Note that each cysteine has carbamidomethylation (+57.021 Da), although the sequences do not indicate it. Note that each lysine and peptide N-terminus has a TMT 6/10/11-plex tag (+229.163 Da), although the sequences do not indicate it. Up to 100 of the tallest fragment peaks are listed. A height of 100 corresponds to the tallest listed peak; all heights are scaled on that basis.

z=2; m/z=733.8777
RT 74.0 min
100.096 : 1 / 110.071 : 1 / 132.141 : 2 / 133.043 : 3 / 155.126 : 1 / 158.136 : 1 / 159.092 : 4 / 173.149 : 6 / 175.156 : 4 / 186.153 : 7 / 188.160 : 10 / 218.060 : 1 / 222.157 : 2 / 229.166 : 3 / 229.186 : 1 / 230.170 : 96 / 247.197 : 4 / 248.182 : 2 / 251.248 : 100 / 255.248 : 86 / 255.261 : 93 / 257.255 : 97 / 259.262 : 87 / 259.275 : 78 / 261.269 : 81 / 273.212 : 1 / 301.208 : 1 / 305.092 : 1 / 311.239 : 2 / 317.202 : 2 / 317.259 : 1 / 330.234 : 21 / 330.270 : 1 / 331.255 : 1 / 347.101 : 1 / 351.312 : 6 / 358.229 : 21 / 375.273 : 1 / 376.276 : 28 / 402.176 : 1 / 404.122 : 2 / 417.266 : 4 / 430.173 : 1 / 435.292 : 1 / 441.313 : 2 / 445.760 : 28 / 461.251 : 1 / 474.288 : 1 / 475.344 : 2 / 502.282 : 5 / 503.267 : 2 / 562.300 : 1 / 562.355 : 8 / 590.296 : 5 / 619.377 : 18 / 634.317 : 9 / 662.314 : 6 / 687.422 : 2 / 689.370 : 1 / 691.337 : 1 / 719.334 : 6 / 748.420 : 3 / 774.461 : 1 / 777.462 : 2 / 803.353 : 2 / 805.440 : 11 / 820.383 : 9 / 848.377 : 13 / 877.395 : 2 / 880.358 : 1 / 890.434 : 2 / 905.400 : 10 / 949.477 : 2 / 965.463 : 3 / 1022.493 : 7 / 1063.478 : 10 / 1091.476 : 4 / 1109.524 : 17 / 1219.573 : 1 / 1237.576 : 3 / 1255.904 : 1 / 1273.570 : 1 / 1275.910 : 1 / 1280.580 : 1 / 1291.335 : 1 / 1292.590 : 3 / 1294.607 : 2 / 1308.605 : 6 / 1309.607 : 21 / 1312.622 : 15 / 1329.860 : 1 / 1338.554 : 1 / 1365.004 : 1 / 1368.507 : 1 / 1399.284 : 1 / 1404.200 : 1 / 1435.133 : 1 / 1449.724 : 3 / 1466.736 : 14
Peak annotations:
mz,ion
376.276,y1 +K
562.355,y2 +W
619.377,y3 +G
748.420,y4 +E
805.440,y5 +G
965.463,y6 +C
1022.493,y7 +G
1109.524,y8 +S
358.229,b1 +Q
502.282,b3 +SG
662.314,b4 +C
719.334,b5 +G
848.377,b6 +E
905.400,b7 +G
1091.476,b8 +W
330.234,a1
417.266,a2
474.288,a3
634.317,a4
691.337,a5
820.383,a6
1063.478,a8
133.043,immonium C(cam)
159.092,immonium W
230.170,whole tag
Peptide: QSGCGEGWK
Assignment confidence: very high
Other candidates: none in contention
Modified residues: only the fixed ones
Chemical formula: C57[13C]8H101N15[15N]2O19S
Calculated mass: 1465.7389 Da
Protein: NADH-ubiquinone oxidoreductase 75 kDa subunit, mitochondrial (MGAL_10B061494, A0A8B6H6W6)
Probable co-eluting peptide: SGESVSNSLK, charge 2, m/z 733.42; its peaks: b3 503.267, b4 590.296, b5 689.370, y5 777.462

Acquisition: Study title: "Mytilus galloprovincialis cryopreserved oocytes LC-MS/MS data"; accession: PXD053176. The material is from Mytilus galloprovincialis. Digestion enzyme: trypsin. Measured on LTQ Orbitrap Elite.